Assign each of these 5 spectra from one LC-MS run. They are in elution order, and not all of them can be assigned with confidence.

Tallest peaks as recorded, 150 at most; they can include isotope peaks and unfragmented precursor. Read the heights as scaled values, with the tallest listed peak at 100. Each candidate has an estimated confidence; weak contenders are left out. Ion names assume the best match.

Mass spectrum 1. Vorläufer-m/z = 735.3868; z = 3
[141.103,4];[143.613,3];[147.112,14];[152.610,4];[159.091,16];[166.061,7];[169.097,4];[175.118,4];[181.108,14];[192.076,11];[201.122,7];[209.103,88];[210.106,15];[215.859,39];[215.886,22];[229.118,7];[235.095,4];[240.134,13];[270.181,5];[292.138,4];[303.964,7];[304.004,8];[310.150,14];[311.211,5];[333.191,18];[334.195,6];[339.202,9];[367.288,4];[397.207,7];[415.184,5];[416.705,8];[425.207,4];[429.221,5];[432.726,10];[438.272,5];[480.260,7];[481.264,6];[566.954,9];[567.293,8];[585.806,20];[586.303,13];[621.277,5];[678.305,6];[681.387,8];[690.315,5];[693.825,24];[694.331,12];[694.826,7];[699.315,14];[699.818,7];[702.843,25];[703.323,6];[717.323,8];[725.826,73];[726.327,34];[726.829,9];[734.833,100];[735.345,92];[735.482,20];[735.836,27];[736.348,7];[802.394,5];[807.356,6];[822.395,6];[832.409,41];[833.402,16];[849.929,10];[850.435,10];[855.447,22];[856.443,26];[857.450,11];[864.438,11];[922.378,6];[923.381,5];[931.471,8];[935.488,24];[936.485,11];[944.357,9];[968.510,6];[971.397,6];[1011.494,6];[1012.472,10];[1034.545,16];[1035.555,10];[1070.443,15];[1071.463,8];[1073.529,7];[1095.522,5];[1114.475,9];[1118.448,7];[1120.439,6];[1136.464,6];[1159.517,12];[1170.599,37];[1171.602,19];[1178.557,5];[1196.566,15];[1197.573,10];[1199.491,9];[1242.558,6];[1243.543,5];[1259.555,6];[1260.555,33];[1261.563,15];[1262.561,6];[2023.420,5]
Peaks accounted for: 147.11 y1+, 416.71 y7++, 585.81 y11++, 586.30 y11++ 13C, 832.41 y7+, 864.44 b8+, 931.47 y8+, 935.49 b9+, 936.49 b9+ 13C, 1034.55 b10+, 1035.56 b10+ 13C, 1073.53 y10+, 1170.60 y11+, 1171.60 y11+ 13C
Best match: IPEEQPVAAVPAAVPDEESKK (strong)

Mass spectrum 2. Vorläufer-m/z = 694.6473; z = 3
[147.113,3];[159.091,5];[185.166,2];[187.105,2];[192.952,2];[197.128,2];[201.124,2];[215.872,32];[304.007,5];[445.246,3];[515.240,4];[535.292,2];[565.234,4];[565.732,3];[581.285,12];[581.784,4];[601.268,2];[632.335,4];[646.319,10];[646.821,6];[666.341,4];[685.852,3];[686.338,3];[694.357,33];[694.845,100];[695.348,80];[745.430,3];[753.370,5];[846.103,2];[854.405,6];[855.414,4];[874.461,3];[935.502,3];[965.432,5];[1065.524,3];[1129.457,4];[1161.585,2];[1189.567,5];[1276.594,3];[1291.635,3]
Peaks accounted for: 147.11 y1+, 201.12 a2+, 535.29 y5+, 565.23 b9++, 565.73 b9++ 13C, 666.34 y6+, 753.37 y7+, 854.41 y8+, 855.41 y8+ 13C, 1129.46 b9+
Best match: VENQHDYQDVTSMVAM(ox)AK (strong)

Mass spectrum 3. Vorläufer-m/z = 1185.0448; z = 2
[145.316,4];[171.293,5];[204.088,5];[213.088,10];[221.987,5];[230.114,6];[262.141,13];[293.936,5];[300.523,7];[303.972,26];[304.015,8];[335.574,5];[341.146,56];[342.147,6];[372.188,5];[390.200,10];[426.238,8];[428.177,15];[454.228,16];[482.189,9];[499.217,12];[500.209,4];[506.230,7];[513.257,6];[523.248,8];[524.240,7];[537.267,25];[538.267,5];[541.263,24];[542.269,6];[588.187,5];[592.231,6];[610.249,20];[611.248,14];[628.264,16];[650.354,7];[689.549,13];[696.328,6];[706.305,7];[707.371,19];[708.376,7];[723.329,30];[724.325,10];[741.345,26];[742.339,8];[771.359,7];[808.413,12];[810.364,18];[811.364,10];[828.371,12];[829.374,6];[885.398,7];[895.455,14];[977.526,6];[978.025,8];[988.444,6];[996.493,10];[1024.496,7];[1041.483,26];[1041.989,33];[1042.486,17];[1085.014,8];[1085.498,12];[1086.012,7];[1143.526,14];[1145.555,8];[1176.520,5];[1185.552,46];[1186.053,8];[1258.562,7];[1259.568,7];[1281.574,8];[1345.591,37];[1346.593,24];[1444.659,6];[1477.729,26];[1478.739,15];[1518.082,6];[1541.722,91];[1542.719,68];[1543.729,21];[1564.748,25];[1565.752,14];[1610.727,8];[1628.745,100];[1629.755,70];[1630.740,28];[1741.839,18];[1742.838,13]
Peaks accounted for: 213.09 PD internal, 262.14 y2+, 341.15 PDQ internal, 342.15 PDQ internal 13C, 372.19 y3-H2O+, 390.20 y3+, 426.24 QISP internal, 428.18 SPDQ internal, 454.23 PDQI internal, 482.19 b5-H2O+, 537.27 y4+, 538.27 y4+ 13C, 541.26 PDQIS internal, 542.27 PDQIS internal 13C, 610.25 b6-H2O+, 611.25 b6-H2O+ 13C, 628.26 b6+, 650.35 y5+, 707.37 y6+, 708.38 y6+ 13C, 723.33 b7-H2O+, 741.35 b7+, 771.36 y14++, 808.41 y7+, 810.36 b8-H2O+, 811.36 b8-H2O+ 13C, 828.37 b8+, 829.37 b8+ 13C, 895.46 y8+, 996.49 y9+, 1024.50 b10+, 1041.48 y19++, 1041.99 y19++ 13C, 1042.49 y19++ 13C2, 1085.01 y20++, 1143.53 y10+, 1176.52 precursor-NH3++, 1258.56 y11+, 1259.57 y11+ 13C, 1345.59 y12+, 1346.59 y12+ 13C, 1444.66 y13+, 1541.72 y14+, 1542.72 y14+ 13C, 1543.73 y14+ 13C2, 1564.75 y15-CH4SO+, 1565.75 y15-CH4SO+ 13C, 1610.73 y15-H2O+, 1628.75 y15+, 1629.76 y15+ 13C, 1741.84 y16+, 1742.84 y16+ 13C
Best match: EASPDQISPVSDM(ox)TSTGLFQDK (very strong)

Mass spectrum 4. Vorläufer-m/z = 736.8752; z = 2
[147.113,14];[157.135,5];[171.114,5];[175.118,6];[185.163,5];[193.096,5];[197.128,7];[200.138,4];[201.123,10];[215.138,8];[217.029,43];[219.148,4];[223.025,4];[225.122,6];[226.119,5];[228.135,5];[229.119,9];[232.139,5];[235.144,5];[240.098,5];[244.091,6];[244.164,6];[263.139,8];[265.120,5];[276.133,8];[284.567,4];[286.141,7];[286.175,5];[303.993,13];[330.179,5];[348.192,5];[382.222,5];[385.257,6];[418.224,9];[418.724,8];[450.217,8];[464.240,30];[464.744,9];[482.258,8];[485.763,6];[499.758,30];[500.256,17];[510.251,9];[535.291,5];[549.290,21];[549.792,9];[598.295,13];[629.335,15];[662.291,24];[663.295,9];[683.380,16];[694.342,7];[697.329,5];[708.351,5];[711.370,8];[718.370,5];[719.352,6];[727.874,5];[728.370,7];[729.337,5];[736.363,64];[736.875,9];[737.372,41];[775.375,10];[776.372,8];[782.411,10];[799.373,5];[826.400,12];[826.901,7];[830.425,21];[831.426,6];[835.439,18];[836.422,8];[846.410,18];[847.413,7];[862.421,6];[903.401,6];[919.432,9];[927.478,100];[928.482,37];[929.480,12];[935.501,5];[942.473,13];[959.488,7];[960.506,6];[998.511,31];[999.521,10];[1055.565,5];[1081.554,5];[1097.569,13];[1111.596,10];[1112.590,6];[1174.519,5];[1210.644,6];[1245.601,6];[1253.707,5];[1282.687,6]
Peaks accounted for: 175.12 y1+, 201.12 a2+, 229.12 b2+, 232.14 y2+, 598.30 y6-CH4SO+, 662.29 y6+, 663.30 y6+ 13C, 727.87 precursor-H2O++, 728.37 precursor-NH3++, 736.88 precursor++, 775.38 y7+, 776.37 y7+ 13C, 782.41 y8-CH4SO+, 846.41 y8+, 847.41 y8+ 13C, 942.47 y9-NH3+, 959.49 y9+, 1081.55 y11-CH4SO+
Best match: EVVADLALPM(ox)ADGR (strong)

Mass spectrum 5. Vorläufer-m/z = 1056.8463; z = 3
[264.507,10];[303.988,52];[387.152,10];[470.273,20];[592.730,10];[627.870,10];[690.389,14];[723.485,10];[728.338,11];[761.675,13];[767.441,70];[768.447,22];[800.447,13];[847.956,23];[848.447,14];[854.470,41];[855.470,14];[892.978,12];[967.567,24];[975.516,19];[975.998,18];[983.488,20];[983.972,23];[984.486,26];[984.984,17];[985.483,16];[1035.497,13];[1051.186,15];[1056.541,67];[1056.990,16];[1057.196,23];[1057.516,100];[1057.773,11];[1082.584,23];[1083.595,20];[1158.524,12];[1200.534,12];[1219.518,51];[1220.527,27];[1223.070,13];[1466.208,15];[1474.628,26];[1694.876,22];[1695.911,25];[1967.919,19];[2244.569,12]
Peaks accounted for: 387.15 PSSD internal, 470.27 y4+, 767.44 y7+, 768.45 y7+ 13C, 847.96 y16++, 854.47 y8+, 855.47 y8+ 13C, 967.57 y9+, 975.52 y19++, 1051.19 precursor-NH3+++, 1082.58 y10+, 1083.60 y10+ 13C, 1219.52 b11+, 1220.53 b11+ 13C, 1474.63 b14+, 1694.88 y16+
Best match: SQREDANTTSEPSAPSSDLLDLSPSLPTPR (weak)

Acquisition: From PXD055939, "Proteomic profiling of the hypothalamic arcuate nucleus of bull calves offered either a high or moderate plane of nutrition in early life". The sample is from Bos taurus. Conditions of this sample: material: hypothalamic arcuate nucleus. Digestion protease: trypsin. Tandem mass spectra were obtained on Q Exactive HF by means of HCD fragmentation.